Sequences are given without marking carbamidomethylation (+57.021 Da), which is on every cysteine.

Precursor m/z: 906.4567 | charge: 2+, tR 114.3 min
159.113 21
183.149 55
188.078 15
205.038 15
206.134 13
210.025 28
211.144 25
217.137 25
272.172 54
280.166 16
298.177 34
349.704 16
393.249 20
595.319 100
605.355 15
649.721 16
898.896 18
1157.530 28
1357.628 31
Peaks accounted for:
- y2, 272.172
- y5, 595.319
- y10, 1157.530
- y12, 1357.628
- a2, 217.137
- int. LP-CO, 183.149
- int. LP, 211.144
- int. PIS-H2O, 280.166
- int. PIS, 298.177
Peptide call: MLPISLSSCEVPPEPR 90%
Calculated mass: 1810.8957 Da | Mass error: +1.7 ppm | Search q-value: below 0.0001 | Order not fixed by the main ion series: M1-I4, S5-L6, S7-V11, P12-E14, P15-R16

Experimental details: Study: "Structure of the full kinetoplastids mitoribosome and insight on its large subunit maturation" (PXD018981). Species listed for the study: Leishmania tarentolae and Trypanosoma cruzi cruzi. The digest was prepared with trypsin. Fragmentation was carried out by HCD, with Q Exactive as the instrument.